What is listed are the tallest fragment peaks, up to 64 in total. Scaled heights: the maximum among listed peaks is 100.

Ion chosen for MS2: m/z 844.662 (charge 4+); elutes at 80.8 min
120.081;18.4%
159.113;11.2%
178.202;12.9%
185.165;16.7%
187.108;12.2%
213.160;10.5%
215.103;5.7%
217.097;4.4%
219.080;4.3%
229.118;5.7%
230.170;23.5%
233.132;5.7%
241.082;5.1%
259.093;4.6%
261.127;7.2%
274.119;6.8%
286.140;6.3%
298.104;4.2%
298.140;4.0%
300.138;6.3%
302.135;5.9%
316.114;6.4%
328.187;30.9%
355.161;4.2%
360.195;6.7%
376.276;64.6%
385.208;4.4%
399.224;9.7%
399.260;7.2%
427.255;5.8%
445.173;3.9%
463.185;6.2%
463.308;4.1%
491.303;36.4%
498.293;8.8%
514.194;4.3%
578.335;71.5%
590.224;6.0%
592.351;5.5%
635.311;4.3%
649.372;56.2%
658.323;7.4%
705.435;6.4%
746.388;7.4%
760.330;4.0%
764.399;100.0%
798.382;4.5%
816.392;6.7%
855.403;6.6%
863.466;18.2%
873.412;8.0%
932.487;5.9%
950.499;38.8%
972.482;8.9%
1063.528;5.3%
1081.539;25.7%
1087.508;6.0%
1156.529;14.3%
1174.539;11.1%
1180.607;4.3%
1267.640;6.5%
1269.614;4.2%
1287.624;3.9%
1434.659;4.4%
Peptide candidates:
  VLDVAC[+57.0215]GTGVDSIM[+15.9949]LVEEGFSVMSVDASDK[+229.1629], firm
Bonds covered: 22 of 29
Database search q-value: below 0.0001
Protein: Glycine N-methyltransferase (Gnmt, Q9QXF8)
Residues: 61-90
Precursor neutral mass: 3374.619 Da
Fragment assignments:
| m/z | ion |
|---|---|
| 376.276 | y1 |
| 491.303 | y2 |
| 578.335 | y3 |
| 649.372 | y4 |
| 764.399 | y5 |
| 863.466 | y6 |
| 950.499 | y7 |
| 1081.539 | y8 |
| 1180.607 | y9 |
| 1267.640 | y10 |
| 213.160 | b2 |
| 328.187 | b3 |
| 427.255 | b4 |
| 498.293 | b5 |
| 658.323 | b6 |
| 816.392 | b8 |
| 873.412 | b9 |
| 972.482 | b10 |
| 1087.508 | b11 |
| 1174.539 | b12 |
| 1287.624 | b13 |
| 1434.659 | b14 |
| 746.388 | y5-H2O |
| 932.487 | y7-H2O |
| 1063.528 | y8-H2O |
| 798.382 | b8-H2O |
| 855.403 | b9-H2O |
| 1156.529 | b12-H2O |
| 1269.614 | b13-H2O |
| 185.165 | a2 |
| 399.260 | a4 |
| 159.113 | int(SV-CO) |
| 187.108 | int(SV) |
| 215.103 | int(DV) |
| 219.080 | int(MS) |
| 229.118 | int(LD) |
| 233.132 | int(IM[+15.9949]-CO) |
| 241.082 | int(EE-H2O) |
| 259.093 | int(EE) |
| 261.127 | int(IM[+15.9949]) |
| 286.140 | int(DVA) |
| 298.104 | int(EEG-H2O) |
| 302.135 | int(VDS) |
| 316.114 | int(EEG) |
| 360.195 | int(M[+15.9949]LV) |
| 399.224 | int(LDVA) |
| 463.185 | int(DSIM[+15.9949]) |
| 120.081 | imm. F |
| 230.170 | intact tag |

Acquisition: organism=Mus musculus. Experimental condition: run type: fraction series; material: liver; genotype: Hlcs floxed; time: 24 h fasted; tmt mix: eGFP-injected control and iCre-injected Hlcs liver knockout; fraction: 14. The peptides result from digestion with trypsin. The fragmentation method was HCD, and the measurements were made on Orbitrap Fusion Lumos.